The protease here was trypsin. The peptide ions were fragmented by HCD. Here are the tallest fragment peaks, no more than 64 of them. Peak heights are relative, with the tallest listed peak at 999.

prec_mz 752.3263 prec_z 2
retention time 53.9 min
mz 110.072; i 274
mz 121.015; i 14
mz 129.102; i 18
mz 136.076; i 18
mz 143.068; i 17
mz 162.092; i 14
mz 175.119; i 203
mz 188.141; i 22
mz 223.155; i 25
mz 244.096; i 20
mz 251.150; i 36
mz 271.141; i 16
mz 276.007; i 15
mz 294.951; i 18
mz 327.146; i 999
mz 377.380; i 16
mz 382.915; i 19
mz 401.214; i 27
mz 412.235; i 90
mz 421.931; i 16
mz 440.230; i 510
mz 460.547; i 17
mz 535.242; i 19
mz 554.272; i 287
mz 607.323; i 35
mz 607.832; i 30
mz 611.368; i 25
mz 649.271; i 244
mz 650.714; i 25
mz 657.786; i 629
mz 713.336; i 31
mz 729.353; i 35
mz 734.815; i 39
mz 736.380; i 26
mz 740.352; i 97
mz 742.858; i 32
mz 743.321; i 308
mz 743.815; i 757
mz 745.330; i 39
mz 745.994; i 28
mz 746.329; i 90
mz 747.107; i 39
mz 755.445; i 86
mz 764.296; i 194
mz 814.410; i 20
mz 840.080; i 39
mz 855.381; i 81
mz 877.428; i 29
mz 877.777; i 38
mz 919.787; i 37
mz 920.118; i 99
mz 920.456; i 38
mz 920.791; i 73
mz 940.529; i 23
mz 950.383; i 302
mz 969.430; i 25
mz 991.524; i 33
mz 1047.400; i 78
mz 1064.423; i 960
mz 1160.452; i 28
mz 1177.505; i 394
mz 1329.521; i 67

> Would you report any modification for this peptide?
Yes. Modification list: acetylation on the N-terminus.

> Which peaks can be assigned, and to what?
{"175.12": "y1+ +R", "649.27": "y5+", "764.30": "y6+ +D", "950.38": "y7+ +W", "1064.42": "y8+ +N", "1177.51": "y9+ +I", "657.79": "y10++ +H", "327.15": "b2+ +(ac)-FH", "440.23": "b3+ +I", "554.27": "b4+ +N", "740.35": "b5+ +W", "855.38": "b6+ +D", "969.43": "b7+ +N", "1329.52": "b10+ +NMD", "1047.40": "y8-NH3+", "162.09": "a1+", "412.24": "a3+", "743.32": "parent-H2O++", "743.82": "parent-NH3++", "223.16": "int. HI-CO", "251.15": "int. HI", "110.07": "imm(H)"}

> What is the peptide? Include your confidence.
(ac)-FHINWDNNMDR
Est. probability: 99%

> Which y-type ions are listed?
y1, y5, y6, y7, y8, y9 and y10.

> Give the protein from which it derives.
Histone chaperone ASF1B (ASF1B, Q9NVP2), residues 149 to 159.